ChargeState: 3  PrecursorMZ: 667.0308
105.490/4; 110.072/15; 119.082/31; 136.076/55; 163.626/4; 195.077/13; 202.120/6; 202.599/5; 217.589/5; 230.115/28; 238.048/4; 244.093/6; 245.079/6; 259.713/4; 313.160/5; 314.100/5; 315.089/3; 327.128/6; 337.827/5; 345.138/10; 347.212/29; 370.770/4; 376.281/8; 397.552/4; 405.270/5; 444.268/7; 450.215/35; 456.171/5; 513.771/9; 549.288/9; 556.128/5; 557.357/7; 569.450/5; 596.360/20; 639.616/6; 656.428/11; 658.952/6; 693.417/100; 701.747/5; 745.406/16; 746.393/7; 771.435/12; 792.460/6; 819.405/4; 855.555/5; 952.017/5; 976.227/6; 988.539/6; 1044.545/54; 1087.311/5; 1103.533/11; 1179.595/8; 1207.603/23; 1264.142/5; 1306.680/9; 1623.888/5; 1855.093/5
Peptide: [TMT6plex]-VDLVDESGYVPGYK[TMT6plex]
Match confidence: high
Precursor mass error: -0.5 ppm
Matched intensity: 49%
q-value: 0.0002
Species: Mus musculus
Residues whose order the peaks leave open: V1-D2, E6-G8, G12-Y13
Peak assignments:
y1 376.281
y3 596.360
y4 693.417
y4^2+ 347.212
b2 444.268
b3 557.357
b4 656.428
b5 771.435
b8 1044.545
b9 1207.603
b10 1306.680
internal DE 245.079
Y immonium 136.076

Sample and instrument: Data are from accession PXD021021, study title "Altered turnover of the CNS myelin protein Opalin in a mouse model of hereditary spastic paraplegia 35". Organism(s): Mus musculus. The study asks how loss of fatty acid 2-hydroxylase (FA2H), the cause of spastic paraplegia 35, changes the protein make-up of central nervous system myelin. Brain myelin from wild-type and FA2H knockout mice aged 6, 13 and 17 months was compared by TMT-labelled quantitative proteomics. Experimental condition: material: brain myelin; mixed conditions: wild type and FA2H knockout at 6, 13 and 17 months. The digestion used trypsin. Spectra were acquired on LTQ Orbitrap Velos. Fragments with a clear isotope pattern were recalculated as singly charged ions.